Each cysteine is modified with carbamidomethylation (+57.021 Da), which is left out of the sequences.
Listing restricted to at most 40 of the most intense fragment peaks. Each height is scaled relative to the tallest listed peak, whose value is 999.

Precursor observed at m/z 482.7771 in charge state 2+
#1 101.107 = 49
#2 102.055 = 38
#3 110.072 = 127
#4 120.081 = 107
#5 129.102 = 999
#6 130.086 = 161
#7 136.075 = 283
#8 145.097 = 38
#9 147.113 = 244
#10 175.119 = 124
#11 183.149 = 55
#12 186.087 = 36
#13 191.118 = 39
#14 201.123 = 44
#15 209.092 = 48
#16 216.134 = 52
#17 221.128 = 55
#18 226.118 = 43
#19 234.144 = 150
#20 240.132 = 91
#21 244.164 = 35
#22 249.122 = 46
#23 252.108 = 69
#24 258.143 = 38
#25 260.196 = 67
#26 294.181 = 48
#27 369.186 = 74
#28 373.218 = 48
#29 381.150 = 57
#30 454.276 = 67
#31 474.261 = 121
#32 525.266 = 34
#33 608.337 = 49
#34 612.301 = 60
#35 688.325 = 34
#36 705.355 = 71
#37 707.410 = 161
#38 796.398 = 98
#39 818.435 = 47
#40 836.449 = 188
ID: KEVANYLK
Confidence: 0.99
Elemental formula: C44H73N11O13 | Error: +0.7 ppm | Intensity explained: 64% | Backbone bonds with an ion: 5 of 7 | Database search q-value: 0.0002 | Precursor neutral mass: 963.540 Da
What each peak is: {"129.102": "y(1)-H2O", "136.075": "imm(Y)", "147.113": "y(1)", "836.449": "y(7)", "130.086": "y(1)-NH3", "707.410": "y(6)", "474.261": "precursor-NH3 2+", "240.132": "b(2)-H2O", "705.355": "b(6)", "260.196": "y(2)", "608.337": "y(5)", "101.107": "a(1)", "818.435": "b(7)", "102.055": "imm(E)", "258.143": "b(2)", "688.325": "b(6)-NH3", "525.266": "b(5)-NH3"}

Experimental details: The analysed material came from Marchantia polymorpha. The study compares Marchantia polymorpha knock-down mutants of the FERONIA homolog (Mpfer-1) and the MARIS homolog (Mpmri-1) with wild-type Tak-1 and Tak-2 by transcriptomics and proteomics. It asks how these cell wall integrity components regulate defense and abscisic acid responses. Conditions of this sample: run type: fraction series; material: thallus with rhizoids; pooled conditions: Tak-1, Tak-2, Mpfer-1, Mpmri-1; extract: strong cation exchange fractionation; fraction: SCX fraction 8. Digested with trypsin. Measured on Q Exactive Plus (HCD).